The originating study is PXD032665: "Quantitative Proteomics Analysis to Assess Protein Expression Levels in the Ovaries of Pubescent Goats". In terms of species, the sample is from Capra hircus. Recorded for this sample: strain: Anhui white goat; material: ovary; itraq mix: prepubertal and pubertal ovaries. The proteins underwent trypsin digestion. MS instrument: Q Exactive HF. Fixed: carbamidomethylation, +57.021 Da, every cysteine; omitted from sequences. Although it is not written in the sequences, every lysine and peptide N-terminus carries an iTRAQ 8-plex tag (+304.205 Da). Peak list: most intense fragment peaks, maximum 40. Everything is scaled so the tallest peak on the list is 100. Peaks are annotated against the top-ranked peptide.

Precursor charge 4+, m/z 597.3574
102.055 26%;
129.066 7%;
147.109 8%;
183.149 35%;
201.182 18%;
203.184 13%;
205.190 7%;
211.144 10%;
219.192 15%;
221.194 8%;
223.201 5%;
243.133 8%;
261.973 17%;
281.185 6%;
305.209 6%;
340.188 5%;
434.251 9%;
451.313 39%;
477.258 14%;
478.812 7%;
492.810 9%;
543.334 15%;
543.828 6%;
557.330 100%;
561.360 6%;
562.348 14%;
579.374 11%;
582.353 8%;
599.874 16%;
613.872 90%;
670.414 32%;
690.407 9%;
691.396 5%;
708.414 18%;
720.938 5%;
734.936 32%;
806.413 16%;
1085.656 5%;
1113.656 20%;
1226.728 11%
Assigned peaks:
ion	m/z
y1	451.313
y2	579.374
y3	708.414
b1	434.251
b6(2+)	492.810
b7	1113.656
b7(2+)	557.330
b8	1226.728
b8(2+)	613.872
b9(2+)	670.414
b10(2+)	734.936
y2-H2O	561.360
y2-NH3	562.348
y3-H2O	690.407
y3-NH3	691.396
a7	1085.656
int PI-CO	183.149
int PI	211.144
int LE	243.133
int LEP	340.188
E immonium	102.055
Proposed sequence: EIRPALELLEPIEQK - 99%
Modified residues: only the fixed ones
Calculated monoisotopic mass: 2385.4093 Da
Precursor error: -3.7 ppm
Explained intensity: 72%
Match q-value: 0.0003
Observed mass: 2385.400 Da
Residues the ladder does not order: I2-L6, P11-I12